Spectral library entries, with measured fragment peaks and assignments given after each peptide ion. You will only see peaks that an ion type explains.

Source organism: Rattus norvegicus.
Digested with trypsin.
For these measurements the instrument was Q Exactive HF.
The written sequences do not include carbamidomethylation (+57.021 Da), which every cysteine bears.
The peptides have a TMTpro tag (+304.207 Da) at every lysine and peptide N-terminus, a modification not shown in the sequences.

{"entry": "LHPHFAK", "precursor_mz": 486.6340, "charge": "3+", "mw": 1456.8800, "data": [[110.071, 1000, "immonium H"], [120.081, 116, "immonium F"], [278.182, 36, "b2^2"], [305.215, 326, "tag ion"], [390.304, 61, "a1"], [418.299, 216, "b1"], [451.320, 225, "y1"], [522.357, 208, "y2"], [527.363, 66, "a2"], [555.358, 198, "b2"], [669.426, 154, "y3"], [761.475, 120, "a4"], [789.472, 33, "b4"], [806.483, 60, "y4"], [903.539, 29, "y5"]]}
Match probability: 0.99

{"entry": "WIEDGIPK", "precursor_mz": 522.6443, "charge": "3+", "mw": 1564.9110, "data": [[173.056, 10, "int(DG)"], [227.066, 28, "int(ED-H2O)"], [245.077, 18, "int(ED)"], [305.214, 66, "tag ion"], [358.161, 11, "int(IED)"], [451.320, 331, "y1"], [463.299, 63, "a1"], [491.294, 238, "b1"], [548.373, 1000, "y2"], [576.383, 46, "a2"], [604.378, 185, "b2"], [705.425, 14, "a3"], [733.420, 88, "b3"], [848.447, 155, "b4"], [877.473, 26, "a5"], [905.468, 508, "b5"], [990.557, 45, "a6"], [1018.553, 30, "b6"]]}
Match probability: 0.99

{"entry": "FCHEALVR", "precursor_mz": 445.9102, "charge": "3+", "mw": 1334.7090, "data": [[110.071, 1000, "immonium H"], [112.087, 16, "immonium R-NH3"], [120.081, 97, "immonium F"], [157.133, 20, "int(AL-CO)"], [158.092, 47, "y1-NH3"], [173.092, 12, "int(EA-CO)"], [175.119, 266, "y1"], [185.128, 31, "int(AL)"], [185.165, 19, "int(LV-CO)"], [201.087, 36, "int(EA)"], [213.160, 17, "int(LV)"], [239.114, 15, "int(HE-CO)"], [249.099, 12, "int(HE-H2O)"], [257.161, 95, "y2-NH3"], [267.109, 31, "int(HE)"], [270.102, 24, "int(CH-CO)"], [298.097, 29, "int(CH)"], [305.214, 115, "tag ion"], [314.171, 39, "int(EAL)"], [320.135, 11, "int(HEA-H2O)"], [338.146, 13, "int(HEA)"], [370.245, 21, "y3-NH3"], [387.271, 86, "y3"], [424.288, 97, "a1"], [451.229, 26, "int(HEAL)"], [452.283, 356, "b1"], [458.309, 435, "y4"], [498.176, 13, "int(CHEA)"], [569.340, 81, "y5-H2O"], [584.319, 167, "a2"], [587.351, 532, "y5"], [612.313, 451, "b2"], [707.383, 17, "y6-NH3"], [721.377, 226, "a3"], [724.410, 304, "y6"], [749.372, 104, "b3"], [850.419, 36, "a4"], [866.431, 12, "y7-H2O"], [867.413, 31, "y7-NH3"], [878.415, 137, "b4"], [884.440, 227, "y7"], [949.452, 82, "b5"], [1335.716, 54, "precursor"]]}
Match probability: 0.99

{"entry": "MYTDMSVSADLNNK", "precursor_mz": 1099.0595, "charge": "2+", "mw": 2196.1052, "data": [[136.076, 74, "immonium Y"], [305.215, 437, "tag ion"], [408.260, 197, "a1"], [436.255, 686, "b1"], [451.320, 468, "y1"], [548.337, 39, "y2-NH3"], [565.363, 361, "y2"], [571.323, 102, "a2"], [599.318, 358, "b2"], [662.379, 51, "y3-NH3"], [672.371, 35, "a3"], [679.406, 433, "y3"], [700.366, 222, "b3"], [775.465, 48, "y4-NH3"], [792.490, 583, "y4"], [797.382, 29, "b4-H2O"], [815.392, 1000, "b4"], [890.493, 41, "y5-NH3"], [907.518, 308, "y5"], [918.435, 69, "a5"], [946.432, 414, "b5"], [978.554, 251, "y6"], [1005.469, 66, "a6"], [1015.454, 206, "b6-H2O"], [1033.465, 587, "b6"], [1047.578, 40, "y7-H2O"], [1048.559, 83, "y7-NH3"], [1065.587, 653, "y7"], [1104.540, 96, "a7"], [1114.523, 265, "b7-H2O"], [1132.534, 390, "b7"], [1147.628, 29, "y8-NH3"], [1164.655, 160, "y8"], [1201.556, 106, "b8-H2O"], [1219.567, 261, "b8"], [1234.662, 43, "y9-NH3"], [1251.687, 252, "y9"], [1272.593, 142, "b9-H2O"], [1290.601, 113, "b9"], [1364.714, 30, "y10-H2O"], [1365.700, 45, "y10-NH3"], [1382.729, 337, "y10"], [1387.620, 28, "b10-H2O"], [1405.631, 615, "b10"], [1497.755, 113, "y11"], [1518.716, 159, "b11"], [1581.775, 33, "y12-NH3"], [1598.804, 142, "y12"], [1604.767, 33, "a12"], [1632.756, 152, "b12"], [1744.830, 30, "y13-NH3"], [1746.802, 68, "b13"], [1761.866, 143, "y13"]]}
Match probability: 0.99